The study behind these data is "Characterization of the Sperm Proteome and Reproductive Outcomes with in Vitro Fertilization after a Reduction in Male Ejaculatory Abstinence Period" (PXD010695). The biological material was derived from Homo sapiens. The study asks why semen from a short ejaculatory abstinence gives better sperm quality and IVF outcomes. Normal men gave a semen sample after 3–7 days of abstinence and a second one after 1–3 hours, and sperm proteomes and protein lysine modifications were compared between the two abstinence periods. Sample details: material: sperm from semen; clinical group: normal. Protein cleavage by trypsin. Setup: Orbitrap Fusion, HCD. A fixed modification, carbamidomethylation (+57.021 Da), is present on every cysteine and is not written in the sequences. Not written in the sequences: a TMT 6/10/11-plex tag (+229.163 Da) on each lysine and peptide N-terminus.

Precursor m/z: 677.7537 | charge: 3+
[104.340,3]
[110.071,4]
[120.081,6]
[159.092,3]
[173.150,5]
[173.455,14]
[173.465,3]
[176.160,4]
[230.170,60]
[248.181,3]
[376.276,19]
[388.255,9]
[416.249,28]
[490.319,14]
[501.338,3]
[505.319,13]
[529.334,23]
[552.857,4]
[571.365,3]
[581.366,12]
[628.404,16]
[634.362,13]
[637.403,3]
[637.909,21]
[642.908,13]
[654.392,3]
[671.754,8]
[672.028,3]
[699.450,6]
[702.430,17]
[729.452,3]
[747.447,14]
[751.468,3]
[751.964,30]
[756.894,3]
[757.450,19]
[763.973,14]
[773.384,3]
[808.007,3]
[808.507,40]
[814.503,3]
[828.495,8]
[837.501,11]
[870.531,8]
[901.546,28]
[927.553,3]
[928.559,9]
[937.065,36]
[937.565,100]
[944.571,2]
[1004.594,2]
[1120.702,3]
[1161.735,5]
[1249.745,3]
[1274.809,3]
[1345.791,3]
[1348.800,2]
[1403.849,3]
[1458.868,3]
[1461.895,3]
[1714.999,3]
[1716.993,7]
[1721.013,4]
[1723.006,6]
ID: WLVELGKLEEK
ID confidence: 99%
Also possible: none in contention
Calculated mass: 2030.2384 Da; Precursor error: +0.4 ppm; Share of listed intensity explained: 58%; Cleavages seen: 10 of 10; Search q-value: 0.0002; Protein: Schlafen-like protein 1 (SLFNL1, Q499Z3); Protein positions: 369-379; Protein's organism: Homo sapiens; Observed mass: 2030.239 Da
Annotated peaks:
- 230.17: whole tag
- 808.51: y10++
- 751.96: y9++
- 416.25: b1
- 529.33: b2
- 637.91: y7++
- 376.28: y1
- 757.45: b4
- 702.43: y8++
- 628.40: b3
- 747.45: y4
- 763.97: b9++
- 505.32: y2
- 642.91: b7++
- 634.36: y3
- 581.37: y6++
- 388.26: a1
- 671.75: precursor-H2O+++
- 870.53: b5
- 828.50: b10++
- 699.45: b8++
- 1161.74: y6
- 552.86: y5++
- 159.09: Imm-W
- 927.55: b6
- 1274.81: y7
- 1403.85: y8
- 729.45: a4
- 501.34: a2